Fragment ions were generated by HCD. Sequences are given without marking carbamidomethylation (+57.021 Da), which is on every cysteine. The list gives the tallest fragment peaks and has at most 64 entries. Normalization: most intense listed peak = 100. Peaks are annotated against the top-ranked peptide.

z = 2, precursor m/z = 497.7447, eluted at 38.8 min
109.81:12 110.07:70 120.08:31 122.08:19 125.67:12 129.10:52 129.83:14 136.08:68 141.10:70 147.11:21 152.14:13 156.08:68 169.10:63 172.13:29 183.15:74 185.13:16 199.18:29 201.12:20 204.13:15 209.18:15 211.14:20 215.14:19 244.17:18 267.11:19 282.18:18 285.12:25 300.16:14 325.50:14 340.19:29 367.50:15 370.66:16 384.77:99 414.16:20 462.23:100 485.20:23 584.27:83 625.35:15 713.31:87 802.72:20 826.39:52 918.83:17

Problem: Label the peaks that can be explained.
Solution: {"y1": 156.08, "y2": 285.12, "y3": 414.16, "y4": 485.20, "y5": 584.27, "y6": 713.31, "y7": 826.39, "y8^2+": 462.23, "b2": 169.10, "b3": 282.18, "y2-H2O": 267.11, "a2": 141.10, "internal PL-CO": 183.15, "internal PL": 211.14, "internal EVA": 300.16, "internal PLE": 340.19, "immonium H": 110.07}

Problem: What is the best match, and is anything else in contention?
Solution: APLEVAQ[Deamidated]EH 0.99

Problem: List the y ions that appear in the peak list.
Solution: y1, y2, y3, y4, y5, y6, y7 and y8.

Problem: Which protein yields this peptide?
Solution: Pyridoxal phosphate homeostasis protein (PLPBP, O94903), residues 267 to 275.

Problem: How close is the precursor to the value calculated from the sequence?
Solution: The mass error is -1.9 ppm, as the calculated m/z is 497.7456.